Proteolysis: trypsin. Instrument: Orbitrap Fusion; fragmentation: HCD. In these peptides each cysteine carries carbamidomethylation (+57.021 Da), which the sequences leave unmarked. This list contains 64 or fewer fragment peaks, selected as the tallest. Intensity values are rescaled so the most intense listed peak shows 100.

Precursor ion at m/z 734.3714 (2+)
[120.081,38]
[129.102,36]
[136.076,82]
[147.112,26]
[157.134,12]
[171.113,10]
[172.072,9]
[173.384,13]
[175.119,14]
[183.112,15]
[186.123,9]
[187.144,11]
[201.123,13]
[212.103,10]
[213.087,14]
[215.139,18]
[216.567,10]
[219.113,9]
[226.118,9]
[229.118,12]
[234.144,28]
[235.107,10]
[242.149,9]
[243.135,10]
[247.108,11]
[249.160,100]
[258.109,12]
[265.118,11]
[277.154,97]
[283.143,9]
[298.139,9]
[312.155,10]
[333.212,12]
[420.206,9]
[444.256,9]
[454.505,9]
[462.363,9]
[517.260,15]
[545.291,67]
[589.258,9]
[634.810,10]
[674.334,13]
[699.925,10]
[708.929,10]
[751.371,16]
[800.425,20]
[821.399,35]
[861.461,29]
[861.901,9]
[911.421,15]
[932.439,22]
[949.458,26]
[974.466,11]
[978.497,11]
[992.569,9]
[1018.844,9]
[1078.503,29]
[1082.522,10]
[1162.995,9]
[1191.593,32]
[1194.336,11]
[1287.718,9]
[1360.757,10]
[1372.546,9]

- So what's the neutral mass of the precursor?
  Taking the proton mass 1.00728 off the m/z and then multiplying by 2 gives 1466.728 Da.

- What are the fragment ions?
  120.081	imm. F
129.102	y1-H2O+
136.076	imm. Y
147.112	y1+
213.087	internal PD
215.139	internal IE-CO
234.144	y2+
243.135	internal IE
249.160	a2+
258.109	internal EQ
277.154	b2+
312.155	internal PDV
333.212	y3+
545.291	y5+
674.334	y6+
821.399	y7+
932.439	y8-NH3+
949.458	y8+
1078.503	y9+
1191.593	y10+

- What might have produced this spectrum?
  IYIEQFEPDVSK 99%